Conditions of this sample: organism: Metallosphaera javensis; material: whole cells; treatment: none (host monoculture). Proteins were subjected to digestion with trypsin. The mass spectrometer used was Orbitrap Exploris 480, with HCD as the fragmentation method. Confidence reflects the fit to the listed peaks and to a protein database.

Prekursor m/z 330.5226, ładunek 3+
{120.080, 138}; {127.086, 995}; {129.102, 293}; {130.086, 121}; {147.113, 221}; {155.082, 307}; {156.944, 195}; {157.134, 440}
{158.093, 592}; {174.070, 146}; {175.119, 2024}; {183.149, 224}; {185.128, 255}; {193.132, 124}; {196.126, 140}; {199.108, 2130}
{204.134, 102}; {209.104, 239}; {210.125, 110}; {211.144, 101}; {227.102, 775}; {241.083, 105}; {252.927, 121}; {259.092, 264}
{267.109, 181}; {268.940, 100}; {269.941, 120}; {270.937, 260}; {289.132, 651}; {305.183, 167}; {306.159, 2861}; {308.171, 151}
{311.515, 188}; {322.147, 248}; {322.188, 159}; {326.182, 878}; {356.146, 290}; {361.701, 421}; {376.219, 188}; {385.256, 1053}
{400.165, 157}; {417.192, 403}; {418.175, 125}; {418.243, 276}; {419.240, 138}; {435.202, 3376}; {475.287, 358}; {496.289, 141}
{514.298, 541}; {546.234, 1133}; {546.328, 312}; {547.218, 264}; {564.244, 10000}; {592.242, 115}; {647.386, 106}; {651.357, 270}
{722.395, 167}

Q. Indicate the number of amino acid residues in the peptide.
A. 9 amino acid residues.

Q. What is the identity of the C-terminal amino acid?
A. The residue is arginine (R).

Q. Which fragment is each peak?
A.
m/z 127.086: a2+
m/z 155.082: b2+
m/z 158.093: y1-NH3+
m/z 175.119: y1+
m/z 193.132: y3++
m/z 311.515: y8+++
m/z 322.188: internal LAH
m/z 326.182: y5++
m/z 361.701: y6++
m/z 385.256: y3+
m/z 418.243: y7++
m/z 419.240: internal PLAH
m/z 435.202: internal AHEP
m/z 496.289: y4-H2O+
m/z 514.298: y4+
m/z 651.357: y5+
m/z 722.395: y6+

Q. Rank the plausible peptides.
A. GPLAHEPIR (99%)